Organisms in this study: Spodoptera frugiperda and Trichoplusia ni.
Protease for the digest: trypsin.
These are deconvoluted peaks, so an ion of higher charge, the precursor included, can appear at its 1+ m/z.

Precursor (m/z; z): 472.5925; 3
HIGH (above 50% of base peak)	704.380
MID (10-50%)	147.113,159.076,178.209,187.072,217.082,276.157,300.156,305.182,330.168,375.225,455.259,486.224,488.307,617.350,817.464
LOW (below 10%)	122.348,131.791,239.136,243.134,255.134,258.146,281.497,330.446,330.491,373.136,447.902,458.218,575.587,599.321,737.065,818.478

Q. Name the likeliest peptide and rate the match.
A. DALEGILSEIVEK, probability 99%

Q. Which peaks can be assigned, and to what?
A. y(1) = 147.113, y(2) = 276.157, y(3) = 375.225, y(4) = 488.307, y(5) = 617.350, y(6) = 704.380, y(7) = 817.464, b(2) = 187.072, b(3) = 300.156, b(5) = 486.224, y(2)-18 = 258.146, a(2) = 159.076, internal-SE = 217.082, internal-LE = 243.134, internal-LSE = 330.168

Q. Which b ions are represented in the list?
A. b2, b3 and b5.

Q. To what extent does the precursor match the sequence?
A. Using the theoretical m/z of 472.5925, one obtains an error of +0.1 ppm.